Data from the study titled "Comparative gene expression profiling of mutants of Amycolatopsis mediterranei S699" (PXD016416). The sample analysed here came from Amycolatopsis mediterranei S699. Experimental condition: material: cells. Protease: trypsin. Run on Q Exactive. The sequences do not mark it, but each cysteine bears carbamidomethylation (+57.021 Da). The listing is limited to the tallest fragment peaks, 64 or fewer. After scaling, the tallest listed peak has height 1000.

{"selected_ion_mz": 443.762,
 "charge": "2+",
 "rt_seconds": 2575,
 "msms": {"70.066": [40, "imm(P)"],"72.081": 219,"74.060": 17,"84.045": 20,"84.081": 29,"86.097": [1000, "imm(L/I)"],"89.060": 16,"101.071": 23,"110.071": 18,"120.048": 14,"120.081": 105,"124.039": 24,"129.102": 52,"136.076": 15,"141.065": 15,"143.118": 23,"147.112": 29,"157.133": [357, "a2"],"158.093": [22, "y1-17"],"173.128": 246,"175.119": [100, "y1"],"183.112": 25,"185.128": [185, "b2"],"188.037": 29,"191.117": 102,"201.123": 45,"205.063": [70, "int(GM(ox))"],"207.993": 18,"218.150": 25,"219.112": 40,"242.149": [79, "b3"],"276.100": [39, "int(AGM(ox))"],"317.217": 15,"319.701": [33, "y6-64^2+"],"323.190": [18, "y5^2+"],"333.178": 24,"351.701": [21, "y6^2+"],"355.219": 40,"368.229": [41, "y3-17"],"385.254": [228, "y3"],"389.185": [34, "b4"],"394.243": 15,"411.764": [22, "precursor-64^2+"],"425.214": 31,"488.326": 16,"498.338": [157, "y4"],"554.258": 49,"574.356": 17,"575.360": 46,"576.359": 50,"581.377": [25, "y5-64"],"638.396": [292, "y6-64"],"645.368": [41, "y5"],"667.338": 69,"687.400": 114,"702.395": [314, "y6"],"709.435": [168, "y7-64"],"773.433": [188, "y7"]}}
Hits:
- LAGM(ox)LPLR - 0.99
Chemical formula: C39H71N11O10S
Calculated monoisotopic mass: 885.5106 Da
Explained intensity: 68%
Bonds covered: 6 of 7
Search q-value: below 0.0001
Measured neutral mass: 885.509 Da